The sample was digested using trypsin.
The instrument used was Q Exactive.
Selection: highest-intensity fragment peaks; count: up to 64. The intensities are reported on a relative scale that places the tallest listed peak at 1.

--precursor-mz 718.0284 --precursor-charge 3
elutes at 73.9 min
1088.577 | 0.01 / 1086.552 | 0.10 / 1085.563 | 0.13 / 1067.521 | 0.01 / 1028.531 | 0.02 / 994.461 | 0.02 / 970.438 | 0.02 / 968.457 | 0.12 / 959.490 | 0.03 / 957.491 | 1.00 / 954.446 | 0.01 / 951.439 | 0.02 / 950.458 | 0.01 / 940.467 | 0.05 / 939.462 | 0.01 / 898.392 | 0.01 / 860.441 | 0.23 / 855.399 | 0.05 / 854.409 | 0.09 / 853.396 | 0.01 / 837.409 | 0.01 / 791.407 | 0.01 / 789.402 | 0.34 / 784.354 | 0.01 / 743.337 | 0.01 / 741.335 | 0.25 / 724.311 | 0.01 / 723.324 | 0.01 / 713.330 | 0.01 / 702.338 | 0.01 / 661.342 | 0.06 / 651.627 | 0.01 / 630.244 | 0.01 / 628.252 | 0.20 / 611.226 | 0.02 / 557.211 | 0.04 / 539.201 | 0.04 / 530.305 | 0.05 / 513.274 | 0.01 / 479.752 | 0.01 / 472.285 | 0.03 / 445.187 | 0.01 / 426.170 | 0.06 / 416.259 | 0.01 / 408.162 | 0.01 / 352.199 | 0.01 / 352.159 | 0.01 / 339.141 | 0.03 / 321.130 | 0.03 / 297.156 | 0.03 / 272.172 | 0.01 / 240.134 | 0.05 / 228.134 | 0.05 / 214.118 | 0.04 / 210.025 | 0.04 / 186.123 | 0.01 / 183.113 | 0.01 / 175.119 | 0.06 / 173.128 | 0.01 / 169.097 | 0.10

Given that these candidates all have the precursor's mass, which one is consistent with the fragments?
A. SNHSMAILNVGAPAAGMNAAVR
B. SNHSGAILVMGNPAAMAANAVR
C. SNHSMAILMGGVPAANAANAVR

A, i.e. SNHSMAILNVGAPAAGMNAAVR. Matched b and y ion counts: 17 for A, 6 for B and 8 for C.

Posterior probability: 99%
Peak annotations: 957.491 y10, 789.402 y8, 741.335 b7, 860.441 y9, 628.252 b6, 1085.563 y12, 968.457 b9, 169.097 internal AP, 854.409 b8, 426.170 b4, 175.119 y1, 661.342 y6, 940.467 y10-NH3, 240.134 internal APA, 530.305 y5, 228.134 internal LN, 539.201 b5-H2O, 557.211 b5, 214.118 internal NV, 339.141 b3, 297.156 internal GAPA, 321.130 b3-H2O, 611.226 b6-NH3, 1028.531 y11, 951.439 b9-NH3, 1067.521 b10, 724.311 b7-NH3, 408.162 b4-H2O, 723.324 b7-H2O, 416.259 y4, 186.123 internal NV-CO, 950.458 b9-H2O, 513.274 y5-NH3